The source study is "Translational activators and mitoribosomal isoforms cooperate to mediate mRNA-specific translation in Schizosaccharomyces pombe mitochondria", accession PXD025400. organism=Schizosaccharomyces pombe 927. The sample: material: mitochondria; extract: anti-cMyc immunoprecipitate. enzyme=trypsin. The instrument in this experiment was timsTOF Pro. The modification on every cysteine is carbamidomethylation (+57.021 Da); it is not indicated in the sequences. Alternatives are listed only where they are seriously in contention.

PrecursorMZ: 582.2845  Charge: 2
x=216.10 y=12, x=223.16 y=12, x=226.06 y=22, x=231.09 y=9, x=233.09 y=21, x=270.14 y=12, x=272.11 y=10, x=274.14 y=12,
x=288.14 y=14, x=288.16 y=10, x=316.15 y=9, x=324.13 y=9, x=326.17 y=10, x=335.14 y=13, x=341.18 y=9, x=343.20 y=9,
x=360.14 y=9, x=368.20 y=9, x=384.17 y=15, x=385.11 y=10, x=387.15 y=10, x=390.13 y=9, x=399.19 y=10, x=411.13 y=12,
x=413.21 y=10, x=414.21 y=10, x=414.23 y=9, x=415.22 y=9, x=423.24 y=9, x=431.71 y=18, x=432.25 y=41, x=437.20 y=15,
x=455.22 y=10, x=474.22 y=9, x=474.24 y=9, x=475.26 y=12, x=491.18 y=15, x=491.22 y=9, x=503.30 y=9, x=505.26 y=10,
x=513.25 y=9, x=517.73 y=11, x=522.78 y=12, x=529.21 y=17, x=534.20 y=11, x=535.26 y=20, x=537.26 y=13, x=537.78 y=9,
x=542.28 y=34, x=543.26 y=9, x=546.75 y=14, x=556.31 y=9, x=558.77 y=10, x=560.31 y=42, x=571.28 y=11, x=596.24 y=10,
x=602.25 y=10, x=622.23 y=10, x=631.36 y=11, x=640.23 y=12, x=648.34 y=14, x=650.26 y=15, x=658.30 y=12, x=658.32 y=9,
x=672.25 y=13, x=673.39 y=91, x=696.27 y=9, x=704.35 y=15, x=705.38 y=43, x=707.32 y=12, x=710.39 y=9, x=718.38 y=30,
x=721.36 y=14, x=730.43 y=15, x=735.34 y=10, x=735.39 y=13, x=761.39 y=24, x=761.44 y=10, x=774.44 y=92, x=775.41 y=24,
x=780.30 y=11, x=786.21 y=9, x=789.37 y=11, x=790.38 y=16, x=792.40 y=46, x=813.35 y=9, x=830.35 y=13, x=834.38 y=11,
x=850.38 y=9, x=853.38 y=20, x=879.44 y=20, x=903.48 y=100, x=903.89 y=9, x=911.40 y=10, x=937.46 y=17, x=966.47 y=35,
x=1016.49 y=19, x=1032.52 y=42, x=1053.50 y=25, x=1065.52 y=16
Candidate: MEETLQEGVK (0.99)
PTMs: none; Molecular formula: C48H82N12O19S; Theoretical neutral mass: 1162.5540 Da; Bonds covered: 6 of 9; Source protein: Probable succinate dehydrogenase [ubiquinone] flavoprotein subunit, mitochondrial (sdh1, Q9UTJ7); Position in protein: 522-531; Protein's organism: Schizosaccharomyces pombe; Neutral mass: 1162.554 Da; Residues the ladder does not order: E7-K10
Assigned peaks: [(432.25, "y4"), (560.31, "y5 +Q"), (673.39, "y6 +L"), (774.44, "y7 +T"), (903.48, "y8 +E"), (1032.52, "y9 +E"), (390.13, "b3 +MEE"), (491.18, "b4 +T"), (415.22, "y4-NH3"), (233.09, "a2")]